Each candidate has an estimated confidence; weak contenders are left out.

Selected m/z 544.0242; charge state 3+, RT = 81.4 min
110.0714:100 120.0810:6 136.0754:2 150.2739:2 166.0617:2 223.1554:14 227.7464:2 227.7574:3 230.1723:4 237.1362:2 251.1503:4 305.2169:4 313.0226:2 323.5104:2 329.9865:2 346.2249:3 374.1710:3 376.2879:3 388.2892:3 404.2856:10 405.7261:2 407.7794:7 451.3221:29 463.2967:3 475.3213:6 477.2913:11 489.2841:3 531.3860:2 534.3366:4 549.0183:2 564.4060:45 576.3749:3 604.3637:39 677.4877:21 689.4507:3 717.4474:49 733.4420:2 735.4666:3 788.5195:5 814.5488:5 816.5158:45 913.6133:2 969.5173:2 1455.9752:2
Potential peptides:
1) (+304.21)-VAELVHILK(+304.21) (near certain, 99%)
Chemical formula: C64[13C]14H134N14[15N]4O18; Matched intensity: 86%; Cleavages seen: 8 of 8; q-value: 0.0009; From protein: Probable ATP-dependent RNA helicase DDX28 (DDX28, Q9NUL7); Taxon: Homo sapiens; Observed mass: 1629.051 Da
Peak identities:
Imm-H 110.07
int(HI-CO) 223.16
int(VH) 237.14
int(HI) 251.15
whole tag 305.22
a1 376.29
b1 404.29
y4++ 407.78
y1 451.32
b2 475.32
b6++ 477.29
y2 564.41
b3 604.36
y3 677.49
a4 689.45
b4 717.45
a5 788.52
y4 814.55
b5 816.52
y5 913.61

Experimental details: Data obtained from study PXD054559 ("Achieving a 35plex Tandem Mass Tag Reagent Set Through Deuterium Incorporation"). Sample organism: Homo sapiens. Recorded for this sample: material: cells. Digested with trypsin. Fragmentation by HCD.